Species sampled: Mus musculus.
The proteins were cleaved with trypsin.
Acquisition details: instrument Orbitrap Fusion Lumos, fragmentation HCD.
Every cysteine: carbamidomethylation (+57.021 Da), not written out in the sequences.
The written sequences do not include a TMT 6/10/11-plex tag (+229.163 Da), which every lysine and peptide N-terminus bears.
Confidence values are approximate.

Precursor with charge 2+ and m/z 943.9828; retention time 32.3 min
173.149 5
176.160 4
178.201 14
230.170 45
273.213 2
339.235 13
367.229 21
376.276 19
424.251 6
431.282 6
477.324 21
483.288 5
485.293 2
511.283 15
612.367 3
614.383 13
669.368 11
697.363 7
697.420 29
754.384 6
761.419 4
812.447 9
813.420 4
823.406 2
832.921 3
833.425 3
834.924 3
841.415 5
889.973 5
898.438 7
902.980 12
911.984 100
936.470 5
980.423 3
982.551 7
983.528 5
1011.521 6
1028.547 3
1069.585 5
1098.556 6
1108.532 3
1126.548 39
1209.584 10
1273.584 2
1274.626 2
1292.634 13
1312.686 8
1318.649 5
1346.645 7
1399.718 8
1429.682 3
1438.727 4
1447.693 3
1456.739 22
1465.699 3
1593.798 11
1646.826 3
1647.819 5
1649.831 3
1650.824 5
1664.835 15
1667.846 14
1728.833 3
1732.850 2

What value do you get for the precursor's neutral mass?
With 1.00728 as the proton mass, (m/z − 1.00728) × 2 = 1885.951 Da.

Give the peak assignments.
376.276 -> y1 +K | 477.324 -> y2 +T | 614.383 -> y3 +H | 761.419 -> y4 +M[Oxidation] | 367.229 -> b1 +H | 424.251 -> b2 +G | 511.283 -> b3 +S | 697.363 -> b4 +W | 754.384 -> b5 +G | 841.415 -> b6 +S | 898.438 -> b7 +G | 1011.521 -> b8 +L | 1126.548 -> b9 +D | 1273.584 -> b10 +M[Oxidation] | 697.420 -> y4-CH4SO | 812.447 -> y5-CH4SO | 982.551 -> y7-CH4SO | 1028.547 -> y7-H2O | 1069.585 -> y8-CH4SO | 1312.686 -> y10-CH4SO | 1399.718 -> y11-CH4SO | 1456.739 -> y12-CH4SO | 823.406 -> b6-H2O | 1108.532 -> b9-H2O | 1209.584 -> b10-CH4SO | 1346.645 -> b11-CH4SO | 1447.693 -> b12-CH4SO | 339.235 -> a1 | 483.288 -> a3 | 669.368 -> a4 | 813.420 -> a6 | 983.528 -> a8 | 1098.556 -> a9 | 911.984 -> precursor-CH4SO 2+ | 230.170 -> cleaved tag

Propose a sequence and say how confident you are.
HGSWGSGLDM[Oxidation]HTK
Chance of being right: 0.99

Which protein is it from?
Betaine--homocysteine S-methyltransferase 1 (Bhmt, O35490), residues 328 to 340.

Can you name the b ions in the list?
b1, b2, b3, b4, b5, b6, b7, b8, b9 and b10.

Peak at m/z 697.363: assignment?
m/z: 697.363 | Ion: b4 | Description: the first 4 residues (HGSW), charge 1+

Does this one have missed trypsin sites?
There are none.